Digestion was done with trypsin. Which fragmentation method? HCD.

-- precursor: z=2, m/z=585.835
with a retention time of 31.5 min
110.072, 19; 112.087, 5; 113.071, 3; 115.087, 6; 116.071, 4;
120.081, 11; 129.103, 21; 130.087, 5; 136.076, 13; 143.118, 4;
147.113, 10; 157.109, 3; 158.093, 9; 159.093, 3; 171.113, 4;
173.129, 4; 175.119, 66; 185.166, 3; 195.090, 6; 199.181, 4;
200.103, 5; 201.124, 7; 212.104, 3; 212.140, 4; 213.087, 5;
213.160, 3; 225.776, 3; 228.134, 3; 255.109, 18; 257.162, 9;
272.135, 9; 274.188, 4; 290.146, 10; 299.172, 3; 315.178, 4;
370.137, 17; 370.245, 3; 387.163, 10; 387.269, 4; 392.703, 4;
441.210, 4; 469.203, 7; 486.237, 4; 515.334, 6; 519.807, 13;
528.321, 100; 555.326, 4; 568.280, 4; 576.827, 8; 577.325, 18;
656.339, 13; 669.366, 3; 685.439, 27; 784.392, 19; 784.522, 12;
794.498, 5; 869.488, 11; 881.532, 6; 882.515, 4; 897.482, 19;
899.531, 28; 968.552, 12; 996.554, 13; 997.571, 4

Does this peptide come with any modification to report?
Yes, specifically deamidation on N3.

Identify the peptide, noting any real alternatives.
- DRN(+0.98)VVAQLVR, probability 99%

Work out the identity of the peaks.
- 175.12: y1
- 274.19: y2
- 387.27: y3
- 515.33: y4
- 685.44: y6
- 899.53: y8
- 528.32: y9^2
- 272.14: b2
- 387.16: b3
- 486.24: b4
- 656.34: b6
- 784.39: b7
- 392.70: b7^2
- 897.48: b8
- 996.55: b9
- 157.11: y1-18
- 158.09: y1-17
- 257.16: y2-17
- 370.25: y3-17
- 882.52: y8-17
- 519.81: y9-17^2
- 255.11: b2-17
- 370.14: b3-17
- 469.20: b4-17
- 568.28: b5-17
- 869.49: a8
- 968.55: a9
- 576.83: precursor-18^2
- 577.33: precursor-17^2
- 143.12: internal VA-28
- 171.11: internal VA
- 185.17: internal LV-28
- 200.10: internal AQ
- 213.16: internal LV
- 299.17: internal VAQ
- 112.09: immonium R-17

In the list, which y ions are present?
y1, y2, y3, y4, y6, y8 and y9.